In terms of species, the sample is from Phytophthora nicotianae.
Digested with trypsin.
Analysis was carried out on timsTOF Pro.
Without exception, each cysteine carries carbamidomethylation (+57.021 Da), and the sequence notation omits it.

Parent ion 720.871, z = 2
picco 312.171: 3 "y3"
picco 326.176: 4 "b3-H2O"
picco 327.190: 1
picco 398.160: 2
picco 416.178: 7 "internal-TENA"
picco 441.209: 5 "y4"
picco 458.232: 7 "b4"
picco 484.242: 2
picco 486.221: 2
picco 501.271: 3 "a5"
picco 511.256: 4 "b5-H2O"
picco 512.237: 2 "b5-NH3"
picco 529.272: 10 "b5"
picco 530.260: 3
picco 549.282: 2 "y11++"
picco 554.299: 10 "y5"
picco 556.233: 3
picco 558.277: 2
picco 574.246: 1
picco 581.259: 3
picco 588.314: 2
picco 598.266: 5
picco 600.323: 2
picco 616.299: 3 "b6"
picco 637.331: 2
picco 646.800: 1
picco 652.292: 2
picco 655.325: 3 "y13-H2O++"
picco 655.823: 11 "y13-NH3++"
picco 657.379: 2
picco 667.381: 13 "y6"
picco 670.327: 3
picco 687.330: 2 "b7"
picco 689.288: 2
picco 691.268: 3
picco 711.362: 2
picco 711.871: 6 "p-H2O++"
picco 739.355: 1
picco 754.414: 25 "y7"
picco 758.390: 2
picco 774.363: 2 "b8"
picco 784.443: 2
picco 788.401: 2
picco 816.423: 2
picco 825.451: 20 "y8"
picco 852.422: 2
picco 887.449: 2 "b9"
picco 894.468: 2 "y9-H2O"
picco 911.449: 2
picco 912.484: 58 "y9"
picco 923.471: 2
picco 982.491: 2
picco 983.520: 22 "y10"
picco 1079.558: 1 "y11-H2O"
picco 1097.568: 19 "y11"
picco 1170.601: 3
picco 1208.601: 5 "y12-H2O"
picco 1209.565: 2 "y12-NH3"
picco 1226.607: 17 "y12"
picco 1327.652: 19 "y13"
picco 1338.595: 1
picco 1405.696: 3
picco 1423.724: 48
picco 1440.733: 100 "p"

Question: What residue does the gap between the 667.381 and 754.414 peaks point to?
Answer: The two peaks differ by 87.033; this matches serine (S), residue mass 87.032.

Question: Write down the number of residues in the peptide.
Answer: 14 residues long.

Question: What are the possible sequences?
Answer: ITENASASLLEGVH
Match confidence: confident

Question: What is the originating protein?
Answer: Peptidase M16 N-terminal domain-containing protein (L914_15125, W2MSX5), residues 176 to 189; number of other genes with the same peptide: 3.

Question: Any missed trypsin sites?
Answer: None present.

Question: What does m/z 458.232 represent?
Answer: Ion: b4. m/z: 458.232. Corresponds to the first 4 residues (ITEN), charge 1+.